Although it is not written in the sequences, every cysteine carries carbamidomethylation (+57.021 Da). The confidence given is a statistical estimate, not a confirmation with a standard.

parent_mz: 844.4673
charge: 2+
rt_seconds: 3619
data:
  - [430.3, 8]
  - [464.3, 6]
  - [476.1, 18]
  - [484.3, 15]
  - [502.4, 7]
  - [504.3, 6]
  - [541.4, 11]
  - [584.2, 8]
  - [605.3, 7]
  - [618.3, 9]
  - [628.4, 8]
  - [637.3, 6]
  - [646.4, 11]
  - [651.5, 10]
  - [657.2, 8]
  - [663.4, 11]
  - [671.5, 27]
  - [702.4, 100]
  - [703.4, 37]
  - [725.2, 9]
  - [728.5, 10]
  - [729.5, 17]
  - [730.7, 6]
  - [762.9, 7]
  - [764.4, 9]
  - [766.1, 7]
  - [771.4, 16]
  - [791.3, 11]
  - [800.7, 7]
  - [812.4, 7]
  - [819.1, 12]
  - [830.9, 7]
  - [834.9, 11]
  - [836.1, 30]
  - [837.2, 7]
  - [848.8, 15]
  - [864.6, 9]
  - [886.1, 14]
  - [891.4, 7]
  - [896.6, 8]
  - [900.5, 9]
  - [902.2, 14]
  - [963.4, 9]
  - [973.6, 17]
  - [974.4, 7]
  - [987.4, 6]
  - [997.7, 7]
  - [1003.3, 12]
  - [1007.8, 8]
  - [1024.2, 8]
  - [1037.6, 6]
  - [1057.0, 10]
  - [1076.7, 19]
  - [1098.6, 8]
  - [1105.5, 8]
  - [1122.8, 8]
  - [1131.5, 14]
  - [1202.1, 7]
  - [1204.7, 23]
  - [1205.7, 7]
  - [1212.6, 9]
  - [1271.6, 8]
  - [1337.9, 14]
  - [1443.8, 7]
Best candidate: GRFDAVFVAIGAHLSK
Match confidence: 90%
Mods: none
Theoretical neutral mass: 1686.9206 Da
Precursor error: -0.3 ppm
Matched intensity: 22%
Bonds covered: 7 of 15
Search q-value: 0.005
Order not fixed by the main ion series: G1-D4, A5-V6, F7-A9, G11-A12, L14-S15
Peaks accounted for:
b13++	671.5
b12	1204.7
b10	1076.7
b4	476.1
b15++	771.4
y4	484.3
b6	646.4
y12	1212.6
b9	963.4
a6	618.3
b6-H2O	628.4
b12 isotope	1205.7

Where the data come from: The sample under study is from Cutibacterium granulosum DSM 20700. For digestion, trypsin was used. Instrument: Orbitrap Fusion Lumos, CID. The fragment scans are low resolution (about ±0.5 m/z).